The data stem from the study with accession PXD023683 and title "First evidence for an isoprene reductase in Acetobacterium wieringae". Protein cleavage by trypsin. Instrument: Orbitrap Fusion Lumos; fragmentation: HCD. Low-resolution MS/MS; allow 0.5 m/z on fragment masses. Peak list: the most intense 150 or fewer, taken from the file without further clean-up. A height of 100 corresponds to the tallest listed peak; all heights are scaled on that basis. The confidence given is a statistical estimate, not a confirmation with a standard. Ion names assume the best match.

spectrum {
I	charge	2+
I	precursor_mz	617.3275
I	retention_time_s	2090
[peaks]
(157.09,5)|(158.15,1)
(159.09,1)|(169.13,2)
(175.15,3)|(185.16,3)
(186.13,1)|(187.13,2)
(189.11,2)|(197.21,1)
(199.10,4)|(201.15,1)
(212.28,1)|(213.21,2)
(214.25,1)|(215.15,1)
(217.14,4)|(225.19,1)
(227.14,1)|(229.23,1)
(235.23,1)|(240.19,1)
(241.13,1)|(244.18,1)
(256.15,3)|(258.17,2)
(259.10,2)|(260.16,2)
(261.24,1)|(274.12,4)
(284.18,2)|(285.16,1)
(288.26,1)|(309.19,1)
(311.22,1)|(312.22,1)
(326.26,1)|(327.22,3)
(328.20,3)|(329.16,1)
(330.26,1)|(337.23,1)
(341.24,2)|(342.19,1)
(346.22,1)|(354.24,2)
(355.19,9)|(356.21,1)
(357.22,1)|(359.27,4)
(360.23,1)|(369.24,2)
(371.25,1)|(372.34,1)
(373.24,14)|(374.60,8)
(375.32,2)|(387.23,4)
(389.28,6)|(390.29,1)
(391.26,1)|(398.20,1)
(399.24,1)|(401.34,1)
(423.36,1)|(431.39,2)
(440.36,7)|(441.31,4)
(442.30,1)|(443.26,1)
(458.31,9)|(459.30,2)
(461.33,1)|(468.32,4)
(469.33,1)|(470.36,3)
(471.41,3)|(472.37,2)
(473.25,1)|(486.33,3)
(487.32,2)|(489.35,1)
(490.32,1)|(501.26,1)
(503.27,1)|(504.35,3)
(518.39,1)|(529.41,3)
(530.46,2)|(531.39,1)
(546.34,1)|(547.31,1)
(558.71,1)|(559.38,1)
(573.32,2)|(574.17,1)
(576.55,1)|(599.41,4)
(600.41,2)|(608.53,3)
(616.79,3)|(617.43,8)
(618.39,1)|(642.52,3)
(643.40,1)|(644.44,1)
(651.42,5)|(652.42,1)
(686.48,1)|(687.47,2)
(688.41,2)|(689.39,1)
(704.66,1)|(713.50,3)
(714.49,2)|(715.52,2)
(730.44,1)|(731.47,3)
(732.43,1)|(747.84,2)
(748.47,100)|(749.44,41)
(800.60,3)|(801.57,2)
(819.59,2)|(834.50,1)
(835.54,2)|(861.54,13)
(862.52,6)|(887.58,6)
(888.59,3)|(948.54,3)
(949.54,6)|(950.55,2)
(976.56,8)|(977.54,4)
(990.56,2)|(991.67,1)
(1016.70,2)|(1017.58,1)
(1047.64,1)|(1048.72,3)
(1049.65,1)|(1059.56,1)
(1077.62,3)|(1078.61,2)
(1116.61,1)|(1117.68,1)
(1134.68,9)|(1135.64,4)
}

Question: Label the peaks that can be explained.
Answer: 175.15 y1 +R, 389.28 y3 +TI, 504.35 y4 +D, 651.42 y5 +F, 748.47 y6 +P, 861.54 y7 +I, 976.56 y8 +D, 1077.62 y9 +T, 1134.68 y10 +G, 258.17 b3 +VGT, 373.24 b4 +D, 731.47 y6-NH3, 355.19 b4-H2O, 468.32 b5-H2O, 458.31 a5, 356.21 b4-H2O iso1, 390.29 y3 iso1, 469.33 b5-H2O iso1, 652.42 y5 iso1, 732.43 y6-NH3 iso1, 749.44 y6 iso1, 862.52 y7 iso1, 977.54 y8 iso1, 1078.61 y9 iso1, 1135.64 y10 iso1

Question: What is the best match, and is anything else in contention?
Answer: VGTDIPFDTIR, probability 99%

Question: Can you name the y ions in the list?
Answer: y1, y3, y4, y5, y6, y7, y8, y9 and y10.

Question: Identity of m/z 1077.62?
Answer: Identity of m/z 1077.62: y9 - the last 9 residues (TDIPFDTIR), charge 1+.